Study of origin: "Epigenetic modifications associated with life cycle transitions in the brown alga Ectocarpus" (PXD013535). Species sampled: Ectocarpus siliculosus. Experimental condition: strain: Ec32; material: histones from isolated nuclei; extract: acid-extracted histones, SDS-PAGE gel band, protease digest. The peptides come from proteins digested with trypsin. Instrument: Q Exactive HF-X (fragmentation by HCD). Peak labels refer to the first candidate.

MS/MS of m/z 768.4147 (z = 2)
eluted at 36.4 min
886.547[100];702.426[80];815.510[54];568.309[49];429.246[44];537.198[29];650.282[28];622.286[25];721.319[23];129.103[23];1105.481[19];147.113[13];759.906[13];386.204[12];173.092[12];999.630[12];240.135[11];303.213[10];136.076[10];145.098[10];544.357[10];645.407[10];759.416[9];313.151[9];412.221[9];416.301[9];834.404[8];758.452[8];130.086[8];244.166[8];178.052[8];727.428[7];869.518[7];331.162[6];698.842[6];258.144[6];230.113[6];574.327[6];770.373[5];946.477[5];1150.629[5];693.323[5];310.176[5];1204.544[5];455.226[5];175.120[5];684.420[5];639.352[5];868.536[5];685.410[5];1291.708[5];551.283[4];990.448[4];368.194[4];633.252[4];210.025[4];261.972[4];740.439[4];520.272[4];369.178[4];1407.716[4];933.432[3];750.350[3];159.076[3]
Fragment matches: 147.113 -> y(1), 303.213 -> y(2), 416.301 -> y(3), 544.357 -> y(4), 645.407 -> y(5), 702.426 -> y(6), 815.510 -> y(7), 886.547 -> y(8), 999.630 -> y(9), 1150.629 -> y(10), 1407.716 -> y(12), 258.144 -> b(2), 386.204 -> b(3), 537.198 -> b(4), 650.282 -> b(5), 721.319 -> b(6), 834.404 -> b(7), 129.103 -> y(1)-18, 130.086 -> y(1)-17, 684.420 -> y(6)-18, 868.536 -> y(8)-18, 869.518 -> y(8)-17, 240.135 -> b(2)-18, 368.194 -> b(3)-18, 369.178 -> b(3)-17, 633.252 -> b(5)-17, 622.286 -> a(5), 693.323 -> a(6), 759.416 -> parent-18^2, 759.906 -> parent-17^2, 159.076 -> GT internal, 230.113 -> TQ internal
Best hit: KEQC[Trioxidation]LALGTQLRK
ID confidence: 90%
Mods: trioxidation on C4
Molecular formula: C63H114N20O22S
Share of listed intensity explained: 65%
From protein: Photosystem I reaction center subunit II (psaD, D1J785)
Measured neutral mass: 1534.815 Da